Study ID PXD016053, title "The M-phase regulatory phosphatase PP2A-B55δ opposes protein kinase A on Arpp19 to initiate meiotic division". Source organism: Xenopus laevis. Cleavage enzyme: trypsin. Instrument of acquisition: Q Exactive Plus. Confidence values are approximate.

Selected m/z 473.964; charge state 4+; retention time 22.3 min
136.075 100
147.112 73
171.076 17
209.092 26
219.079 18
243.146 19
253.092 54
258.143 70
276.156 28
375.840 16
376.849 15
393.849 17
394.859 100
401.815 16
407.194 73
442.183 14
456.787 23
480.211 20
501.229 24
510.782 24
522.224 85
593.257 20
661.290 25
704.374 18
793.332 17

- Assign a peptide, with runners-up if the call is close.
  NKEEAYDHLEAADMEK
Probability correct: 99%

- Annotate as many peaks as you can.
  136.075 is immonium Y, 147.112 is y1, 243.146 is b2, 253.092 is internal-DH, 258.143 is y2-H2O, 276.156 is y2, 407.194 is y3, 501.229 is b4, 522.224 is y4, 593.257 is y5, 661.290 is y11²⁺, 793.332 is y7

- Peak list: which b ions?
  b2 and b4.

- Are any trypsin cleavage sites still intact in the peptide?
  1 missed, following K2.

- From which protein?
  Heat shock 70 kDa protein 4 (hspa4.S, Q6DE62), residues 717 to 732; number of other genes with the same peptide: 1.